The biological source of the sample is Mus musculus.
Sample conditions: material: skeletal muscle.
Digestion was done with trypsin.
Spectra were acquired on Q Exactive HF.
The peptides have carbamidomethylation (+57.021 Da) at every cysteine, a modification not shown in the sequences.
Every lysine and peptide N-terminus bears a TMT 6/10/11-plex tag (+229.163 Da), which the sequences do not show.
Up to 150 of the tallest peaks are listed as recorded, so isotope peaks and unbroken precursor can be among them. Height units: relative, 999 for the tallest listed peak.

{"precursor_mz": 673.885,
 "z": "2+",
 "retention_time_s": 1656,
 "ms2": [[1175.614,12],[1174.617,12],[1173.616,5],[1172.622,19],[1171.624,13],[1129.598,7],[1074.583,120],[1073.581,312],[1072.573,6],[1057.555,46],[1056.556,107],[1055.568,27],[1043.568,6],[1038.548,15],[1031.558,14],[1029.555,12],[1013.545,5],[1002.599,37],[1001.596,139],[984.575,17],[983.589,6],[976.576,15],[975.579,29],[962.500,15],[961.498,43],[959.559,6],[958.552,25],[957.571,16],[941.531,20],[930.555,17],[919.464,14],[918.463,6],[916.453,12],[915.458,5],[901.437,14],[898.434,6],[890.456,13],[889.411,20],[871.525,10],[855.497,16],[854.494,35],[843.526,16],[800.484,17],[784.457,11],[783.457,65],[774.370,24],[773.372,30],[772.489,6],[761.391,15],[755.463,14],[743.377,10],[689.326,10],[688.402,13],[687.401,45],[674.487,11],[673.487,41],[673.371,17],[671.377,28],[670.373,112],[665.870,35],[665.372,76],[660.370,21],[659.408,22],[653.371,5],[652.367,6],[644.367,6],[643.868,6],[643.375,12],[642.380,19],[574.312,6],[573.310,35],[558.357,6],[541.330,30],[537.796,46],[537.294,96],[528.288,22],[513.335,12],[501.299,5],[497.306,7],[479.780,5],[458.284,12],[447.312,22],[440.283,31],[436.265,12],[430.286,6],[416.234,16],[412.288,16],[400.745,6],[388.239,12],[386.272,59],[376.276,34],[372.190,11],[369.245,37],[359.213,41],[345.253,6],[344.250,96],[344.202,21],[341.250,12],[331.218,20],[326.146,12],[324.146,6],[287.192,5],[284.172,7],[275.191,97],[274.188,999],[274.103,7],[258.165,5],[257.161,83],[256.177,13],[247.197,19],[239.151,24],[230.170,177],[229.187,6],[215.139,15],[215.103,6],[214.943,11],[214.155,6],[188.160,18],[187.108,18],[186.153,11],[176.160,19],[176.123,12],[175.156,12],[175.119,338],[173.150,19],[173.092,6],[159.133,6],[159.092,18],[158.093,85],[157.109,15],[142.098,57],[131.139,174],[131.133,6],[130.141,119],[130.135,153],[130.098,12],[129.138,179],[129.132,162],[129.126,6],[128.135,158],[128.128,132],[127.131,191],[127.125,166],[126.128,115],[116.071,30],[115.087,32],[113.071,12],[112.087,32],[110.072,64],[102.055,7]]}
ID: RATELASDVR
P(correct): 99%
Mods: only the fixed ones | Chemical formula: C53[13C]4H100N17[15N]O19
Annotation: y1 +R = 175.119, y2 +V = 274.188, y6 = 660.370, y8 +TE = 890.456, y9 +A = 961.498, b1 +R = 386.272, b3 +AT = 558.357, b4 +E = 687.401, b5 +L = 800.484, b5++ = 400.745, b6 +A = 871.525, b6++ = 436.265, b7 +S = 958.552, b7++ = 479.780, b8 +D = 1073.581, b8++ = 537.294, y1-H2O = 157.109, y1-NH3 = 158.093, y2-H2O = 256.177, y2-NH3 = 257.161, y3-NH3 = 372.190, b2-NH3 = 440.283, b3-NH3 = 541.330, b4-NH3 = 670.373, b5-NH3 = 783.457, b6-NH3 = 854.494, b7-NH3 = 941.531, b8-H2O = 1055.568, b8-NH3 = 1056.556, b8-H2O++ = 528.288, a4 = 659.408, a5 = 772.489, a6 = 843.526, a7 = 930.555, prec-NH3++ = 665.372, AT internal = 173.092, DV-CO internal = 187.108, DV internal = 215.103, ASD internal = 274.103, immonium E = 102.055, immonium R-NH3 = 112.087, tag ion = 230.170, reporter ion = 126.128, reporter ion = 127.125, reporter ion = 127.131, reporter ion = 128.128, reporter ion = 128.135, reporter ion = 129.126, reporter ion = 129.132, reporter ion = 129.138, reporter ion = 130.135, reporter ion = 130.141, reporter ion = 131.133, reporter ion = 131.139, y1 iso1 = 176.123, y2-NH3 iso1 = 258.165, y2 iso1 = 275.191, b8++ iso1 = 537.796, prec-NH3++ iso1 = 665.870, b4-NH3 iso1 = 671.377, b4 iso1 = 688.402, b5-NH3 iso1 = 784.457, b6-NH3 iso1 = 855.497, b7 iso1 = 959.559, y9 iso1 = 962.500, b8-NH3 iso1 = 1057.555, b8 iso1 = 1074.583